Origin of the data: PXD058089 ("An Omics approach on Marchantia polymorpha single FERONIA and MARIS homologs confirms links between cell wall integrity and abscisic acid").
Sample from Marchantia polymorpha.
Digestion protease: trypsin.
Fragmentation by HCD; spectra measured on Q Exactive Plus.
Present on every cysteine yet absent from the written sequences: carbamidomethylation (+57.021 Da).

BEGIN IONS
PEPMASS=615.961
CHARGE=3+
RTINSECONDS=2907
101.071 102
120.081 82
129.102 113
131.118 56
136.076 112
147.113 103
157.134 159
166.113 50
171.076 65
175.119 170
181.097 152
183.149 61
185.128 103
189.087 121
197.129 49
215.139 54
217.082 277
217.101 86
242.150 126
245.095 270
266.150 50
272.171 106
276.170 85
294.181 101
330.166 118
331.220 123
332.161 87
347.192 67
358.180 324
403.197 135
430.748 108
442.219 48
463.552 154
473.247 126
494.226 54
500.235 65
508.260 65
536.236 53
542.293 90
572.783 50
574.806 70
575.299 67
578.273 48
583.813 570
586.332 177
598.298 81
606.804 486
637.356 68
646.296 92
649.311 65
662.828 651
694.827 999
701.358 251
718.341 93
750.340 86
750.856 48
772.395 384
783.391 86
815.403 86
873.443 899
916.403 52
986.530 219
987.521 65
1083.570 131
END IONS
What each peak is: 175.119 y1 +R; 331.220 y2 +R; 166.113 y2 2+; 508.260 y8 2+; 572.783 y9 2+ +E; 646.296 y10 2+ +M(ox); 694.827 y11 2+ +P; 815.403 y13 2+ +LQ; 217.082 b2 +TD; 330.166 b3 +L; 662.828 y11-CH4SO 2+; 750.340 y12-NH3 2+; 189.087 a2; 101.071 imm Q
Possible peptides:
1. TDLQPM(ox)ETLPEEDRR, 99%
Theoretical neutral mass: 1844.8574 Da; Intensity explained: 30%; Cleavages seen: 8 of 14; Observed mass: 1844.861 Da; Order not fixed by the main ion series: T1-D2, T8-D13
Probably co-isolated: M(ox)PITADLSNPR/2 at m/z 615.81, with 245.095 b2; 272.171 y2; 358.180 b3; 473.247 y4; 586.332 y5; 701.358 y6; 772.395 y7; 873.443 y8; 986.530 y9